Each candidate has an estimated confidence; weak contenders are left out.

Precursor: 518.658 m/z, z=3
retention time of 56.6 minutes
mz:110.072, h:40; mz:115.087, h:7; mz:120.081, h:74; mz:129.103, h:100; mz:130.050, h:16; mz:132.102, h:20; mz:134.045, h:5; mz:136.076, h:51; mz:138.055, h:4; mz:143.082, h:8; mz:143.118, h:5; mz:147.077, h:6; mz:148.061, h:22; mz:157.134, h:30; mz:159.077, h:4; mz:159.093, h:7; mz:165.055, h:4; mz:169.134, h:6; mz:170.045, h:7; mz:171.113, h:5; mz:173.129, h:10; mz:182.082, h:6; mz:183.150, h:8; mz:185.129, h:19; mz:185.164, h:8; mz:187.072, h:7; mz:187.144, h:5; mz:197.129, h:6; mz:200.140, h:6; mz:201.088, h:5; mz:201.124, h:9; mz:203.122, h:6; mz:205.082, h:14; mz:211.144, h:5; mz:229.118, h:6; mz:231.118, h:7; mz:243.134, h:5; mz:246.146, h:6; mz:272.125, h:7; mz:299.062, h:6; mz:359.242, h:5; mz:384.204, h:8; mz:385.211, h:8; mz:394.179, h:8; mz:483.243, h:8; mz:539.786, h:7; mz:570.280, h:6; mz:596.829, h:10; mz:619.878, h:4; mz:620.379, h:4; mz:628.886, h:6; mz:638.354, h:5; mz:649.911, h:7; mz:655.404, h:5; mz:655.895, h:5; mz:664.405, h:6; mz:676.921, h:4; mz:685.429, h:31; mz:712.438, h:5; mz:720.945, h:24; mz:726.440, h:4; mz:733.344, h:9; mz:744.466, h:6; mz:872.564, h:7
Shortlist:
- LAAAELLKKEKINI (near certain)
PTMs: none
Calculated monoisotopic mass: 1552.9552 Da
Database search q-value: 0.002
From protein: Transketolase (TKT, P29401)
Observed mass: 1552.952 Da
Order not fixed by the main ion series: A4-L7, K9-I12
Fragment ions:
mz:110.072, h:40, ion:none; mz:115.087, h:7, ion:none; mz:120.081, h:74, ion:none; mz:129.103, h:100, ion:none; mz:130.050, h:16, ion:none; mz:132.102, h:20, ion:y1; mz:134.045, h:5, ion:none; mz:136.076, h:51, ion:none; mz:138.055, h:4, ion:none; mz:143.082, h:8, ion:none; mz:143.118, h:5, ion:none; mz:147.077, h:6, ion:none; mz:148.061, h:22, ion:none; mz:157.134, h:30, ion:a2; mz:159.077, h:4, ion:none; mz:159.093, h:7, ion:none; mz:165.055, h:4, ion:none; mz:169.134, h:6, ion:none; mz:170.045, h:7, ion:none; mz:171.113, h:5, ion:none; mz:173.129, h:10, ion:none; mz:182.082, h:6, ion:none; mz:183.150, h:8, ion:none; mz:185.129, h:19, ion:b2; mz:185.164, h:8, ion:none; mz:187.072, h:7, ion:none; mz:187.144, h:5, ion:none; mz:197.129, h:6, ion:none; mz:200.140, h:6, ion:none; mz:201.088, h:5, ion:none; mz:201.124, h:9, ion:none; mz:203.122, h:6, ion:none; mz:205.082, h:14, ion:none; mz:211.144, h:5, ion:none; mz:229.118, h:6, ion:y2-17; mz:231.118, h:7, ion:none; mz:243.134, h:5, ion:none; mz:246.146, h:6, ion:y2; mz:272.125, h:7, ion:internal AAE; mz:299.062, h:6, ion:none; mz:359.242, h:5, ion:none; mz:384.204, h:8, ion:none; mz:385.211, h:8, ion:internal AAEL; mz:394.179, h:8, ion:none; mz:483.243, h:8, ion:none; mz:539.786, h:7, ion:none; mz:570.280, h:6, ion:none; mz:596.829, h:10, ion:none; mz:619.878, h:4, ion:none; mz:620.379, h:4, ion:none; mz:628.886, h:6, ion:none; mz:638.354, h:5, ion:none; mz:649.911, h:7, ion:y11^2; mz:655.404, h:5, ion:none; mz:655.895, h:5, ion:none; mz:664.405, h:6, ion:b7-18; mz:676.921, h:4, ion:y12-17^2; mz:685.429, h:31, ion:y12^2; mz:712.438, h:5, ion:y13-17^2; mz:720.945, h:24, ion:y13^2; mz:726.440, h:4, ion:none; mz:733.344, h:9, ion:none; mz:744.466, h:6, ion:y6; mz:872.564, h:7, ion:y7

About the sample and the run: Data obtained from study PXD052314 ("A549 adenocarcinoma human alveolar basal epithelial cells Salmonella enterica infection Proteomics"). Species in the dataset: Escherichia coli and Homo sapiens. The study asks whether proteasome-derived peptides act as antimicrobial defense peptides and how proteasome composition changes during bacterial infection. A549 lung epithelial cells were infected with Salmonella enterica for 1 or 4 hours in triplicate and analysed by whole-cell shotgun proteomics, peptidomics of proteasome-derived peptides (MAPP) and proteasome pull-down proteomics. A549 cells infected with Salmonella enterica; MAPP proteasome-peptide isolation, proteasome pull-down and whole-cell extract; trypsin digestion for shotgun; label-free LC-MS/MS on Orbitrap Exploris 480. Conditions of this sample: strain: A549; material: cells. Note that the peptides were measured with no protease digestion. Mass spectrometer Orbitrap Exploris 480, fragmentation HCD.